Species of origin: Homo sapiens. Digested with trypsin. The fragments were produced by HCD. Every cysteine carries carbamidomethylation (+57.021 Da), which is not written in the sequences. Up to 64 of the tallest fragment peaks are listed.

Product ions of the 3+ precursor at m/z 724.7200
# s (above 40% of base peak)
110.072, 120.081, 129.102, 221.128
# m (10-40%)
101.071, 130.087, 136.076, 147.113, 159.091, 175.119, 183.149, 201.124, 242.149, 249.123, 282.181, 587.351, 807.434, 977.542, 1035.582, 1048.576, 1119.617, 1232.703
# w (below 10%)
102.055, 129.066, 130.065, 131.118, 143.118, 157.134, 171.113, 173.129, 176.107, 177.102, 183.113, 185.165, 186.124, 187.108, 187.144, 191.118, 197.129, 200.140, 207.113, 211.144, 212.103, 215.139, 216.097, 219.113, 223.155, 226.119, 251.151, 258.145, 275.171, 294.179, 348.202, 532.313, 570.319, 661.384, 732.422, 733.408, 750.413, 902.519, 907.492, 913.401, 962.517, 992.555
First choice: TFAGN[+0.9840]TPLHLAAGLGYPTLTR 0.90
Modified residues: deamidation on N5; Calculated monoisotopic mass: 2171.1375 Da; Precursor error: +0.3 ppm; Intensity explained: 67%; Neutral mass: 2171.138 Da
Fragment annotation:
internal AG-28	101.071
immonium H	110.072
immonium F	120.081
internal AG	129.066
immonium Y	136.076
internal GL-28	143.118
internal GL	171.113
y_1	175.119
internal PL-28	183.149
y_3-18^2+	186.124
internal TL-28	187.144
internal FA-28	191.118
internal TL-18	197.129
internal PL	211.144
internal TL	215.139
internal FA	219.113
a_2	221.128
internal LH-28	223.155
internal AGL	242.149
b_2	249.123
internal LH	251.151
y_5^2+	294.179
internal PLH	348.202
y_5-17	570.319
y_5	587.351
y_14-17^2+	733.408
y_6	750.413
y_7	807.434
y_19^2+	962.517
y_9	977.542
y_10	1048.576
y_11	1119.617
y_12	1232.703